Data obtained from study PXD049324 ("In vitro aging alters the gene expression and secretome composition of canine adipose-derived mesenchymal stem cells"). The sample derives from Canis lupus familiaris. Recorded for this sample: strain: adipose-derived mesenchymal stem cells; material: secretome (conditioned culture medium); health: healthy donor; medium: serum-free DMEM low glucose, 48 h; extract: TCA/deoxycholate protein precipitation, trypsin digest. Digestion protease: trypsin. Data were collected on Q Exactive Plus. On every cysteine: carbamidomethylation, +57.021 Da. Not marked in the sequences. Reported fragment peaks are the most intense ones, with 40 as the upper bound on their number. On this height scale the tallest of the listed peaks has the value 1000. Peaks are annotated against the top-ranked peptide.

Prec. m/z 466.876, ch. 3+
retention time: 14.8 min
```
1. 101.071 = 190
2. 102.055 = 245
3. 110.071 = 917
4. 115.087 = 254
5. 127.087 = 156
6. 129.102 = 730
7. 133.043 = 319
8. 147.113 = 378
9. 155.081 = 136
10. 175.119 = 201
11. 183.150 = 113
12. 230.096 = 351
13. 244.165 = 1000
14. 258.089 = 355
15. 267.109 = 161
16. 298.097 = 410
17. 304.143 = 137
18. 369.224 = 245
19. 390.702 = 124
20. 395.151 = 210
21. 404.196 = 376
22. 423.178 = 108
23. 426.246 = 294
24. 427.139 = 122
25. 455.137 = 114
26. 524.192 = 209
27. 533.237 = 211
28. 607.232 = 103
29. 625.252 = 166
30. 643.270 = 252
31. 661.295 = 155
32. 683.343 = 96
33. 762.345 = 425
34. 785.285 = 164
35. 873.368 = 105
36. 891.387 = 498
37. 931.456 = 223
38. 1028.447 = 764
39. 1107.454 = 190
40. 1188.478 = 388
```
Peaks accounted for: imm(Q) 101.07, imm(E) 102.06, imm(H) 110.07, y1-18 129.10, imm(C(cam)) 133.04, y1 147.11, a2 183.15, int(PC-28) 230.10, y2 244.17, int(PC) 258.09, int(HE) 267.11, int(CH) 298.10, int(PCH) 395.15, y3 404.20, int(CHE) 427.14, int(PCHE) 524.19, y4 533.24, y10^2 643.27, y5 661.30, y6 762.35, y7 891.39, y8 1028.45, y9 1188.48
Likeliest peptide: LPCHETQECPK
How sure: 0.99
Also possible: nothing close
Mods: only the fixed ones | Elemental formula: C57H91N17O20S2 | Monoisotopic mass: 1397.6068 Da | Explained intensity: 76% | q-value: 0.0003 | From protein: Fibulin-1 (FBLN1, A0A8P0TDL8) | Location: 630-640 | Measured neutral mass: 1397.606 Da